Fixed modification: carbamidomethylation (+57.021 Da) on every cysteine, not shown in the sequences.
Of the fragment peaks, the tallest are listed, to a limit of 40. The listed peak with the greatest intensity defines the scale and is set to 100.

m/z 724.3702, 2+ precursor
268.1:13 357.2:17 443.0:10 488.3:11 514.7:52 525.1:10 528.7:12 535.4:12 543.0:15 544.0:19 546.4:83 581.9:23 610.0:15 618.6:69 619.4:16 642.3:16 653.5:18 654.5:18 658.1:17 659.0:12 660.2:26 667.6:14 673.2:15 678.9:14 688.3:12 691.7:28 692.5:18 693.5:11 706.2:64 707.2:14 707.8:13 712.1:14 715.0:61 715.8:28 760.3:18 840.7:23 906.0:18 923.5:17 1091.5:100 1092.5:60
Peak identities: y6 at 488.3, y9 at 673.2, y10 at 760.3, y11 at 923.5, y13 at 1091.5, y13²⁺ at 546.4, y14²⁺ at 581.9, b4 at 357.2, b6 at 525.1, b7 at 688.3, b3-H2O at 268.1, precursor-H2O²⁺ at 715.0, y13 M+1 at 1092.5
Putative peptide: LTAAPAYSGGAGAAGGR, probability 90%
Monoisotopic mass: 1446.7215 Da
Mass error: +3.0 ppm
Explained intensity: 43%
Bonds covered: 6 of 16
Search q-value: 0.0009
Protein: Heat shock factor 1 (HSF1, A1YTN3)
Protein positions: 232-248

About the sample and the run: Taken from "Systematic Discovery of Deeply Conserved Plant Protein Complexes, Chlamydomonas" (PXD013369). This one is from Chlamydomonas reinhardtii. Sample details: run type: fraction series; strain: UTEX 2337 (cell wall-less); material: whole cells; extract: nuclear extract (CelLytic PN kit); method: size exclusion fractionation (BioSep-SEC-s4000), Orbitrap Fusion; fraction: 14. The peptides come from proteins digested with trypsin. The fragment scans are low resolution (about ±0.5 m/z).